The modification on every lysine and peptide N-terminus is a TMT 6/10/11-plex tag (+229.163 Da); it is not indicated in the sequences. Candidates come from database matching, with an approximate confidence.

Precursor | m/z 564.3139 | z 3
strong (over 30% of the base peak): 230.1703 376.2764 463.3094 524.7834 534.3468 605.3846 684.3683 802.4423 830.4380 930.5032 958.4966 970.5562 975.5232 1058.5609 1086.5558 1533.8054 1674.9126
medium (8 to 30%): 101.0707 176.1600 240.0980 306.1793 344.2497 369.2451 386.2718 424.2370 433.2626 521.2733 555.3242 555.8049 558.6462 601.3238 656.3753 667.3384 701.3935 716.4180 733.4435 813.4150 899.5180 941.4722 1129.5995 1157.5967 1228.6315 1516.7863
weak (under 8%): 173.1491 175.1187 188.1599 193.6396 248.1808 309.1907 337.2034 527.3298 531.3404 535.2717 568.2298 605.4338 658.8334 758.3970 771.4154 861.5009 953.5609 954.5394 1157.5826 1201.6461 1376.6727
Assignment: RWEEQQAASK
How sure: almost certain
Modified residues: only the fixed ones
Precursor error: -0.3 ppm
Backbone bonds with an ion: 8 of 9
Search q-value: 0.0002
Protein: Glucosidase 2 subunit beta (PRKCSH, A0A8C0NY04)
Position in protein: 196-205
Organism: Canis lupus
Observed mass: 1689.920 Da
Matched peaks:
y1: 376.2764
y2: 463.3094
y3: 534.3468
y4: 605.3846
y5: 733.4435
y6: 861.5009
b1: 386.2718
b1++: 193.6396
b3: 701.3935
b4: 830.4380
b5: 958.4966
b6: 1086.5558
b7: 1157.5967
b8: 1228.6315
y5-NH3: 716.4180
b2-NH3: 555.3242
b3-NH3: 684.3683
b4-NH3: 813.4150
b5-NH3: 941.4722
b6-NH3++: 535.2717
a4: 802.4423
a5: 930.5032
a6: 1058.5609
a7: 1129.5995
imm(Q): 101.0707
tag ion: 230.1703

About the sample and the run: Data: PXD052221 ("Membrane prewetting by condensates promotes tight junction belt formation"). The biological source of the sample is Canis lupus familiaris. Sample conditions: strain: MDCK-II. Enzyme: trypsin. The instrument used was Orbitrap Fusion Lumos.